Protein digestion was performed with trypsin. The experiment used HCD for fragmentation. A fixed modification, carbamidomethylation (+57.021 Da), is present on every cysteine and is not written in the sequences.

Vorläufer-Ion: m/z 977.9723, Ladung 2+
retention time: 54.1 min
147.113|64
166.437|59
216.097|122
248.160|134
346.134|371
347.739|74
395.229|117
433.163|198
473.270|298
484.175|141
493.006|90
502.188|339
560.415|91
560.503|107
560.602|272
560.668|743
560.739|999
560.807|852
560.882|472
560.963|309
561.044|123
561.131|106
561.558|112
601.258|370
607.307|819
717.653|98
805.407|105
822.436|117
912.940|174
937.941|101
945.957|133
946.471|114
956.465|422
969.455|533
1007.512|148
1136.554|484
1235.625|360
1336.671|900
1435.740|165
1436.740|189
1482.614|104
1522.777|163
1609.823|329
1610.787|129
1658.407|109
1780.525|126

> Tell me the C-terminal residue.
Lysine, K.

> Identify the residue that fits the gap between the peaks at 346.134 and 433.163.
gap=87.029; residue=serine (S); residue mass=87.032

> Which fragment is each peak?
  147.113 y1
  248.160 y2
  395.229 y3
  607.307 y5
  822.436 y7
  1007.512 y9
  1136.554 y10
  1235.625 y11
  1336.671 y12
  1435.740 y13
  1522.777 y14
  1609.823 y15
  805.407 y15++
  912.940 y17++
  346.134 b3
  433.163 b4
  502.188 b5-H2O
  601.258 b6-H2O
  969.455 parent-NH3++
  216.097 int(SQ)
  1436.740 y13 isotope

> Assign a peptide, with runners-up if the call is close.
[+43.0058]-SSQSSVTVENASKPDFTK (almost certain, 99%)

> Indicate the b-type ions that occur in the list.
b3 and b4.

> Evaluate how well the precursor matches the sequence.
The mass error is +1.1 ppm, as the calculated m/z is 977.9713.